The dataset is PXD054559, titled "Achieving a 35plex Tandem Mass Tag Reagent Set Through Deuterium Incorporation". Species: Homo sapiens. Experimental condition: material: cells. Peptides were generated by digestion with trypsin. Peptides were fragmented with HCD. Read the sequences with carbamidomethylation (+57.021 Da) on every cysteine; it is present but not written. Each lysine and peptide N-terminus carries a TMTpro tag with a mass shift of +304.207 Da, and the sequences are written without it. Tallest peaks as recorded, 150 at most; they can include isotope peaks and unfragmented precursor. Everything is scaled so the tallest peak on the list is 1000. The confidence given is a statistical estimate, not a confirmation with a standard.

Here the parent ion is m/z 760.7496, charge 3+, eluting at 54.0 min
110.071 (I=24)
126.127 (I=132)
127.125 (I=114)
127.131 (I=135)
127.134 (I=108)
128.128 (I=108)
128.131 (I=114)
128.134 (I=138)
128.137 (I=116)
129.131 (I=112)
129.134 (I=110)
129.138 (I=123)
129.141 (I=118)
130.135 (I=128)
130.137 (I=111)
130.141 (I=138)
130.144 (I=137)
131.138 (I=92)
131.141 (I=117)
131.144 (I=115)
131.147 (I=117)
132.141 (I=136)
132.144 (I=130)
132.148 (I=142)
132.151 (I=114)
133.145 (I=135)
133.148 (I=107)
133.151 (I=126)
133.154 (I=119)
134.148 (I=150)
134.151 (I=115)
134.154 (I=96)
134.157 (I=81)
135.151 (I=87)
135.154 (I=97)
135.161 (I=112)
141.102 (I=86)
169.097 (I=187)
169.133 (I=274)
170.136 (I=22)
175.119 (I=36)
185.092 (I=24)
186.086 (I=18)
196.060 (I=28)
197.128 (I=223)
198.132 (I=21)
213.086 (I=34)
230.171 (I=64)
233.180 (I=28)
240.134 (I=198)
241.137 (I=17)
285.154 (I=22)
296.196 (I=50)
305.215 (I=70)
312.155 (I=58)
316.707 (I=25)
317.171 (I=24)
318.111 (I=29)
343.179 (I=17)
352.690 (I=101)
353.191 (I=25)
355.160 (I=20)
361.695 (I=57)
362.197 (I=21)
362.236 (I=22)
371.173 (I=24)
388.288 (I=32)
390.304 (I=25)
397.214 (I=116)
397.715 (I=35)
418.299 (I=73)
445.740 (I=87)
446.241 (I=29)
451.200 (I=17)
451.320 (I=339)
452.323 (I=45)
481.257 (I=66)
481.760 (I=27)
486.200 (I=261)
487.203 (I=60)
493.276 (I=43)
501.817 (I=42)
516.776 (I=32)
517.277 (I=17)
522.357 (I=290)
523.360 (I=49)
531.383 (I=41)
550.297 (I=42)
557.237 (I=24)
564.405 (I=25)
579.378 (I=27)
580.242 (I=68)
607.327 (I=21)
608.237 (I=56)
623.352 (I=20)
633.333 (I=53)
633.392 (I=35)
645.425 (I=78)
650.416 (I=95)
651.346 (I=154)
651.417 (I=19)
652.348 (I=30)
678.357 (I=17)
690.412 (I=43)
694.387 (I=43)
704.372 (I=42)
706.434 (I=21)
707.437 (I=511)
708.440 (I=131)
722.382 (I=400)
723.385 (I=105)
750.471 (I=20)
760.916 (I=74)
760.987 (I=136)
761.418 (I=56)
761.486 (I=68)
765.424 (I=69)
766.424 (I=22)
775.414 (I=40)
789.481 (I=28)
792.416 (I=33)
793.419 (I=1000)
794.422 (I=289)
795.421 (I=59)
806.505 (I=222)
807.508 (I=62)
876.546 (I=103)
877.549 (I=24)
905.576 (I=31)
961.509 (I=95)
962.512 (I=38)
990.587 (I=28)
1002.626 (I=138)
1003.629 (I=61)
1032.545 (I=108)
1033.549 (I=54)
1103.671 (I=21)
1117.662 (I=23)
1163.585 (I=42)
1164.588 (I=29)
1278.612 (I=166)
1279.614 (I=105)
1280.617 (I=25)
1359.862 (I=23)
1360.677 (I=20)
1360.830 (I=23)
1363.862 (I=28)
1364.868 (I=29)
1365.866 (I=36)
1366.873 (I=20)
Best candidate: GMGTAAPAAMDPVVGQAK - 0.99
PTMs: only the fixed ones; Molecular formula: C86[13C]14H168N22[15N]4O29S2; Calculated monoisotopic mass: 2279.2263 Da; Precursor mass error: +0.3 ppm; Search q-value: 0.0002; From protein: Nonsense-mediated mRNA decay factor SMG9 (SMG9, Q9H0W8); Position in protein: 153-170; Species: Homo sapiens; Residues whose order the peaks leave open: P7-A8
Fragment matches: reporter ion 126.127, reporter ion 127.125, reporter ion 127.131, reporter ion 127.134, reporter ion 128.128, reporter ion 128.131, reporter ion 128.134, reporter ion 128.137, reporter ion 129.131, reporter ion 129.134, reporter ion 129.138, reporter ion 129.141, reporter ion 130.135, reporter ion 130.137, reporter ion 130.141, reporter ion 130.144, reporter ion 131.138, reporter ion 131.141, reporter ion 131.144, reporter ion 131.147, reporter ion 132.141, reporter ion 132.144, reporter ion 132.148, reporter ion 132.151, reporter ion 133.145, reporter ion 133.148, reporter ion 133.151, reporter ion 133.154, reporter ion 134.148, reporter ion 134.151, reporter ion 134.154, reporter ion 134.157, reporter ion 135.151, reporter ion 135.154, reporter ion 135.161, internal AP-CO 141.102, internal AP 169.097, internal PV-CO 169.133, internal PV-CO isotope 170.136, internal DP-CO 185.092, internal GQ 186.086, internal PV 197.128, internal PV isotope 198.132, internal DP 213.086, internal AAP 240.134, internal AAP isotope 241.137, internal VGQ 285.154, internal PVV 296.196, intact tag 305.215, internal DPV 312.155, internal AMD 318.111, b1 362.236, internal PAAM 371.173, y1 451.320, y1 isotope 452.323, internal PAAMD 486.200, internal PAAMD isotope 487.203, b2 493.276, y7 2+ 501.817, y2 522.357, y2 isotope 523.360, b3 550.297, a4 623.352, b4-H2O 633.333, y3-NH3 633.392, y3 650.416, b4 651.346, y3 isotope 651.417, b4 isotope 652.348, y4-NH3 690.412, a5 694.387, b5-H2O 704.372, y4 707.437, y4 isotope 708.440, b5 722.382, b5 isotope 723.385, a6 765.424, a6 isotope 766.424, b6-H2O 775.414, y5-NH3 789.481, b6 793.419, b6 isotope 794.422, b6 2nd isotope 795.421, y5 806.505, y5 isotope 807.508, y6 905.576, b8 961.509, b8 isotope 962.512, y7 1002.626, y7 isotope 1003.629, b9 1032.545, b9 isotope 1033.549, y8 1117.662, b10 1163.585, b10 isotope 1164.588, b11 1278.612, b11 isotope 1279.614, b11 2nd isotope 1280.617
Probable co-eluting peptide: LLNPSLQK (2+), giving b2 531.383, y2 579.378, b3 645.425, y5 876.546, y6 990.587, y7 1103.671